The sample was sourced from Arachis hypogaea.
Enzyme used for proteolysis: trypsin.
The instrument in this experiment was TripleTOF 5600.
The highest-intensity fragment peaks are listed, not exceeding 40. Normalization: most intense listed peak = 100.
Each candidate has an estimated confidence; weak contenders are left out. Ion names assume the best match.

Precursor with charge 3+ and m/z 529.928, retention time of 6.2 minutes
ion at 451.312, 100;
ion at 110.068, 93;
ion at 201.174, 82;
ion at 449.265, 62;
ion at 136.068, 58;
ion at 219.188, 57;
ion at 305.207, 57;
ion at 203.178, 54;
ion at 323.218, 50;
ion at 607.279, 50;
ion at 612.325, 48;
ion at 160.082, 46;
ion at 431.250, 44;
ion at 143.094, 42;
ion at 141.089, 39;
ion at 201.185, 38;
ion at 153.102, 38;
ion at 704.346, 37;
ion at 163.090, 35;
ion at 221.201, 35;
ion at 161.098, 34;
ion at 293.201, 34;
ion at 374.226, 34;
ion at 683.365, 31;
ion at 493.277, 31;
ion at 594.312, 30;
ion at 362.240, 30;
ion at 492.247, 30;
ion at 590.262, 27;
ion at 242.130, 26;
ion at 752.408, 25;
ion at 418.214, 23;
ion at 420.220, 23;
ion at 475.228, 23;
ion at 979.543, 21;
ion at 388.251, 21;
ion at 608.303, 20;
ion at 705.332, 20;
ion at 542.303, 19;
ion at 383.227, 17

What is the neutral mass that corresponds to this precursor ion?
1586.762 Da, the result of (m/z minus 1.00728) times 3.

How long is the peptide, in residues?
Its length is 12 residues.

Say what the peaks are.
y4 492.247; y5 607.279; y6 704.346; b1 362.240; b2 449.265; b3 612.325; b4 683.365; y3-17 418.214; y4-17 475.228; y5-17 590.262; b2-18 431.250; b3-18 594.312

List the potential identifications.
1. [iTRAQ8plex]-GSYASNPN[Deamidated]GPYR [98%]

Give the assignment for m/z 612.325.
Peak at m/z 612.325, assigned b3: the first 3 residues (GSY), charge 1+.

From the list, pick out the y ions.
y4, y5 and y6.

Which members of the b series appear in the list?
b1, b2, b3 and b4.

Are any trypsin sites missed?
The peptide contains none.